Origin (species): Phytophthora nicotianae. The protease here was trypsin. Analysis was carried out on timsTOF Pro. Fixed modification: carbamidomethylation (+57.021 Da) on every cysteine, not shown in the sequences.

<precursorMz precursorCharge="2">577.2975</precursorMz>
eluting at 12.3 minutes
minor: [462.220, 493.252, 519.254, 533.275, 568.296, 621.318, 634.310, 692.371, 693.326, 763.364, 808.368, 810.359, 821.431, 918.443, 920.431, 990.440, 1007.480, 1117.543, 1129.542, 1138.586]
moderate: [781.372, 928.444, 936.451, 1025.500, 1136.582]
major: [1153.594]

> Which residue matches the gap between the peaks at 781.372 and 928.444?
The spacing of 147.072 matches phenylalanine (F), whose residue mass is 147.068.

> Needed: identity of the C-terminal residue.
Lysine, symbol K.

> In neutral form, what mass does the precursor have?
M = (m/z − 1.00728) × 2 = 1152.580 Da.

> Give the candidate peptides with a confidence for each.
KPFFTAEDAK
Reliability: 0.99

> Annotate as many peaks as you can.
| m/z | ion |
|---|---|
| 1153.594 | prec |
| 1025.500 | y9 |
| 936.451 | b8 |
| 928.444 | y8 |
| 781.372 | y7 |
| 1007.480 | b9 |
| 634.310 | y6 |
| 568.296 | prec-H2O 2+ |
| 693.326 | int PFFTAE |
| 821.431 | b7 |
| 692.371 | b6 |
| 918.443 | b8-H2O |
| 763.364 | y7-H2O |
| 990.440 | b9-NH3 |
| 462.220 | y4 |